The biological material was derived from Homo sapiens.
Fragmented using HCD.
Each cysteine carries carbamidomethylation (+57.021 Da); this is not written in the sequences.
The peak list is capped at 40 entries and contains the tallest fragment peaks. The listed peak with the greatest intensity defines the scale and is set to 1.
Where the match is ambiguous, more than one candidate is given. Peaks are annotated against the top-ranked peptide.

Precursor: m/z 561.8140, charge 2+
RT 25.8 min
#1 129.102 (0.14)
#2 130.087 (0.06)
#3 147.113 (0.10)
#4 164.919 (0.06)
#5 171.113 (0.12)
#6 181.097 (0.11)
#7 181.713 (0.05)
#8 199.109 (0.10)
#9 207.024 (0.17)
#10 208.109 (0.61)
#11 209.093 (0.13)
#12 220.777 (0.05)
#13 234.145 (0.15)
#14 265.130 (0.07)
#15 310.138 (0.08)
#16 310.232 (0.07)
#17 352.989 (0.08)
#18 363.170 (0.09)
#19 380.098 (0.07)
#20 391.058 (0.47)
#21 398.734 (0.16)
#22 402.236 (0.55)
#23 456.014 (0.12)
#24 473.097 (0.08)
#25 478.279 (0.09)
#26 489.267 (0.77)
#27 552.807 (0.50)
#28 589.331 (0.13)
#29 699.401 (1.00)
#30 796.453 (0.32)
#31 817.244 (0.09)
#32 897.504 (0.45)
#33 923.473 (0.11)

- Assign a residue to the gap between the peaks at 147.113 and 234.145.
  Observed difference: 87.032. Matching residue: serine (S). Residue mass: 87.032.

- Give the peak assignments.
  699.401  y7
489.267  y5
208.109  b2-H2O
402.236  y4
552.807  prec-H2O++
897.504  y9
796.453  y8
398.734  y8++
234.145  y2
129.102  y1-H2O
209.093  b2-NH3
171.113  internal PT-CO
181.097  internal PT-H2O
147.113  y1
199.109  internal PT
310.138  b3-NH3
130.087  y1-NH3

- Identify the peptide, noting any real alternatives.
  QPTPPLSPASK [99%]

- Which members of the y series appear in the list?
  y1, y2, y4, y5, y7, y8 and y9.

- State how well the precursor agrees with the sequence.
  Taking 561.8113 as the calculated m/z, the error equals +4.8 ppm.

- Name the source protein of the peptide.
  Sentrin-specific protease 6 (SENP6, Q9GZR1), residues 215 to 225.